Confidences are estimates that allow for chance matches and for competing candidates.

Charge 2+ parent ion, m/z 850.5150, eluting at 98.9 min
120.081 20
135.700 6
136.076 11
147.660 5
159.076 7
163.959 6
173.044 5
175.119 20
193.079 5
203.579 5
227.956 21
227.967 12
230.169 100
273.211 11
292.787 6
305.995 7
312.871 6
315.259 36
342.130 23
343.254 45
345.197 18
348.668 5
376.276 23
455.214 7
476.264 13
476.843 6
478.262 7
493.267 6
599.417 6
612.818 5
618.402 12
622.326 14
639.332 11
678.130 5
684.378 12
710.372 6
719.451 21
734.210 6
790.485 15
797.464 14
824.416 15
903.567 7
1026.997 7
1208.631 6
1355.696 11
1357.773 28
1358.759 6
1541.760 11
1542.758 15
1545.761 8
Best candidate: (tmt)-LPEDLLATLEK(tmt), 99%
Molecular formula: C72[13C]8H136N14[15N]2O23
Calculated mass: 1699.0173 Da
Precursor error: -1.1 ppm
Matched intensity: 52%
Bonds covered: 7 of 10
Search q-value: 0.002
Source protein: CG9135 protein (Dmel\CG9135, Q9VMI5)
Protein positions: 64-74
Measured neutral mass: 1699.015 Da
Residues whose order the peaks leave open: P2-D4, L9-E10
What each peak is: 230.169 [intact tag], 315.259 [a1], 342.130 [internal PED], 343.254 [b1], 376.276 [y1], 455.214 [internal PEDL], 618.402 [y3], 639.332 [internal PEDLLA], 684.378 [b4], 719.451 [y4], 790.485 [y5], 797.464 [b5], 903.567 [y6], 1357.773 [y10]

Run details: Sample species: Drosophila melanogaster. Conditions of this sample: material: embryos; time: 18-24 h after egg laying; extract: anti-HA immunoprecipitation; mixed conditions: BRWD3-HA IP and Oregon-R control IP, 3 replicates each. The digesting enzyme was trypsin. Spectra were acquired by HCD fragmentation; the instrument was Orbitrap Fusion.